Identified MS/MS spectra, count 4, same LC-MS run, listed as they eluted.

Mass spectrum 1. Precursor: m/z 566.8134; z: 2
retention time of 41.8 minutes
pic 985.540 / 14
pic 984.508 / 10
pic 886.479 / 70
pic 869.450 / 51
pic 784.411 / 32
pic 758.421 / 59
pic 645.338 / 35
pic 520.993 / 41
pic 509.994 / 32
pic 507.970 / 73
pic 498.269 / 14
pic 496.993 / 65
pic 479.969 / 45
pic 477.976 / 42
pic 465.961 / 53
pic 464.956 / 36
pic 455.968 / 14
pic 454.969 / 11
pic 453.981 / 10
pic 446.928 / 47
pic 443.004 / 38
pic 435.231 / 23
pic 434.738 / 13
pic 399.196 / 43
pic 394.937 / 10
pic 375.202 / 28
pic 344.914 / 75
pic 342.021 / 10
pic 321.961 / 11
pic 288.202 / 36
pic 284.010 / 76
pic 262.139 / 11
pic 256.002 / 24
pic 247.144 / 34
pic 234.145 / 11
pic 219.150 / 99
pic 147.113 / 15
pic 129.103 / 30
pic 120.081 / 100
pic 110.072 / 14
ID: FVQLFVHDK (high)
Modified residues: none
Elemental formula: C55H81N13O13
Monoisotopic mass: 1131.6077 Da
Backbone bonds with an ion: 8 of 8
Precursor neutral mass: 1131.612 Da
Residues the ladder does not order: none
Assignments:
ion	m/z
y1	147.113
y2	262.139
y3	399.196
y4	498.269
y5	645.338
y6	758.421
y7	886.479
y8	985.540
b2	247.144
b3	375.202
y1-H2O	129.103
y7-NH3	869.450
y7-H2O++	434.738
y7-NH3++	435.231
a2	219.150
imm. H	110.072
imm. F	120.081

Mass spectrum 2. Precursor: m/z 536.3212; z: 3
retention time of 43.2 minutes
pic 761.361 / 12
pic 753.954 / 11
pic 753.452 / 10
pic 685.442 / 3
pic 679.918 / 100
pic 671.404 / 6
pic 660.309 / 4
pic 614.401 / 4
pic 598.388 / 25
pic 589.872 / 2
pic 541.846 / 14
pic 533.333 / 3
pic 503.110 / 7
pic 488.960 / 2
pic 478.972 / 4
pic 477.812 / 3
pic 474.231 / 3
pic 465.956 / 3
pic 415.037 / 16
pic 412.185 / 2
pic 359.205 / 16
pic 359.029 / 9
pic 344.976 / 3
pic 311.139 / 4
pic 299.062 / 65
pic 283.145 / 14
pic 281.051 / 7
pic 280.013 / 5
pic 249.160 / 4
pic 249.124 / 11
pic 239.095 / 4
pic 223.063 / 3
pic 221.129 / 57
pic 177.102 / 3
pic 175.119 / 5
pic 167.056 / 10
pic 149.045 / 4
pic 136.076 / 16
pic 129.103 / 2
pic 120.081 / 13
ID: TFYLQLRAPLKTR (high)
Modified residues: none
Elemental formula: C75H123N21O18
Monoisotopic mass: 1605.9355 Da
Backbone bonds with an ion: 8 of 12
Precursor neutral mass: 1605.942 Da
Residues the ladder does not order: L6-R7, P9-T12
Assignments:
ion	m/z
y1	175.119
y5	614.401
y6	685.442
y8++	477.812
y9++	541.846
y10++	598.388
y11++	679.918
y12++	753.452
b2	249.124
b3	412.185
y9-NH3++	533.333
y10-NH3++	589.872
y11-NH3++	671.404
a2	221.129
int FY-CO	283.145
int FY	311.139
imm. F	120.081
imm. Y	136.076
y12++ isotope	753.954

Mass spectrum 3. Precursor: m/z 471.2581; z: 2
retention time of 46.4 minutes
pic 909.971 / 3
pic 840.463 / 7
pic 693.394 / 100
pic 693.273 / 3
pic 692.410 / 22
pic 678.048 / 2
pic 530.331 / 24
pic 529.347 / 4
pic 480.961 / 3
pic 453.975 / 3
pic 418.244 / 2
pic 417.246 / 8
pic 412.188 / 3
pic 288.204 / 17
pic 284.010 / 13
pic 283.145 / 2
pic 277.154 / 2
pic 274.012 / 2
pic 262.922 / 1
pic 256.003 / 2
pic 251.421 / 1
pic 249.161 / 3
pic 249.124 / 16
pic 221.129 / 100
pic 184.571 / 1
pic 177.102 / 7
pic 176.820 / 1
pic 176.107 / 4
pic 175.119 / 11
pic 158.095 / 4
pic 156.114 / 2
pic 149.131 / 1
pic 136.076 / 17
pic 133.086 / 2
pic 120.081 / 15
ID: TFYLQ(deam)LR (high)
Modified residues: deamidation on Q5
Elemental formula: C45H68N10O12
Monoisotopic mass: 940.5018 Da
Backbone bonds with an ion: 6 of 6
Precursor neutral mass: 940.502 Da
Residues the ladder does not order: none
Assignments:
ion	m/z
y1	175.119
y2	288.204
y3	417.246
y4	530.331
y5	693.394
y6	840.463
b2	249.124
b3	412.188
y1-NH3	158.095
a2	221.129
int YL-CO	249.161
int YL	277.154
imm. F	120.081
imm. Y	136.076

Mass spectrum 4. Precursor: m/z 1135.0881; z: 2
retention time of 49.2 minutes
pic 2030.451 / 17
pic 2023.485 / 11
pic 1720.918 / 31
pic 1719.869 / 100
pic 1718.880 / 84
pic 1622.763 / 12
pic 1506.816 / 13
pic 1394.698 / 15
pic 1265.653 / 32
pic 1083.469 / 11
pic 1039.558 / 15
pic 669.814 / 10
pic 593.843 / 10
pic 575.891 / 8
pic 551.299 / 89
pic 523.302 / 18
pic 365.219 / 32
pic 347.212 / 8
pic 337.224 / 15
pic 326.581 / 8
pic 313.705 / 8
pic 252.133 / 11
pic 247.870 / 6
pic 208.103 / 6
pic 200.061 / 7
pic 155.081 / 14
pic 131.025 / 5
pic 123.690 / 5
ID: GPPLWPDLQEPPPPGTSSQIR (fairly high)
Modified residues: none
Elemental formula: C103H157N27O31
Monoisotopic mass: 2268.1539 Da
Backbone bonds with an ion: 7 of 20
Precursor neutral mass: 2268.162 Da
Residues the ladder does not order: G1-P2, P6-D7, L8-Q9, E10-P11, P12-R21
Assignments:
ion	m/z
y10	1039.558
y12	1265.653
y14	1506.816
y16	1718.880
b2	155.081
b3	252.133
b4	365.219
b5	551.299
b4-H2O	347.212
a4	337.224
a5	523.302

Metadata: Source organism: Homo sapiens. Digestion enzyme: trypsin. Spectra were acquired by HCD fragmentation.